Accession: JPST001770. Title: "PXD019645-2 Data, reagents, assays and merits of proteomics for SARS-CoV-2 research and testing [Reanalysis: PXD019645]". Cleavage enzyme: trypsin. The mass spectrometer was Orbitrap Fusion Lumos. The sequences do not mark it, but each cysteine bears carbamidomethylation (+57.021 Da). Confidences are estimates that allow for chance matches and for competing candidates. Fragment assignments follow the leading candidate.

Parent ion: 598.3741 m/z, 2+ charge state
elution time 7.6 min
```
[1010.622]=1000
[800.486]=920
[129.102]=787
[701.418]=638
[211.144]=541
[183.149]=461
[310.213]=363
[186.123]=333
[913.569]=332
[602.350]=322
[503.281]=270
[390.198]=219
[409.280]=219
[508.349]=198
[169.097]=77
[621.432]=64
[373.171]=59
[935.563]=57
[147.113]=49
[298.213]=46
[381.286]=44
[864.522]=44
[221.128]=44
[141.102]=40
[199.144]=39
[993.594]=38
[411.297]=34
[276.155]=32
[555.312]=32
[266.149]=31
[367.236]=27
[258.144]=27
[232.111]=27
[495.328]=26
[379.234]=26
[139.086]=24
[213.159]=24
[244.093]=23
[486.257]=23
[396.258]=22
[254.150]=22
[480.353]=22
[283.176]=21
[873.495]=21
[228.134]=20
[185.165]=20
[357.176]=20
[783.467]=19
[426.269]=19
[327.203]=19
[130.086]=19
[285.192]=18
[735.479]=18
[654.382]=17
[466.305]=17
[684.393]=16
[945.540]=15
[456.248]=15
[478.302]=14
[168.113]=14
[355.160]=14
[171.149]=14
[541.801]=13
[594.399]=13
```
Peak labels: y1 +K at 147.113, y2 +E at 276.155, y3 +N at 390.198, y4 +I at 503.281, y5 +V at 602.350, y6 +V at 701.418, y7 +V at 800.486, y8 +L at 913.569, y9 +P at 1010.622, b2 +GK at 186.123, b3 +P at 283.176, b4 +L at 396.258, b5 +V at 495.328, b6 +V at 594.399, y1-H2O at 129.102, y1-NH3 at 130.086, y2-H2O at 258.144, y3-NH3 at 373.171, y4-NH3 at 486.257, y6-NH3 at 684.393, y7-NH3 at 783.467, y9-NH3 at 993.594, b2-H2O at 168.113, b2-NH3 at 169.097, b3-NH3 at 266.149, b4-NH3 at 379.234, b5-NH3 at 478.302, int. VV-CO at 171.149, int. PL-CO at 183.149, int. LV-CO at 185.165, int. VV at 199.144, int. PL at 211.144, int. LV at 213.159, int. IN at 228.134, int. NE at 244.093, int. VVV at 298.213, int. PLV at 310.213, int. VIN at 327.203, int. INE at 357.176, int. PLVV at 409.280, int. LVVV at 411.297, int. VVIN at 426.269, int. VINE at 456.248, int. PLVVV at 508.349, int. PLVVVI at 621.432
Likeliest peptide: GKPLVVVINEK
P(correct): 99%
Alternatives: none
PTMs: none | Monoisotopic mass: 1194.7336 Da | Error: +0.0 ppm | Explained intensity: 94% | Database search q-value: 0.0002 | Precursor neutral mass: 1194.734 Da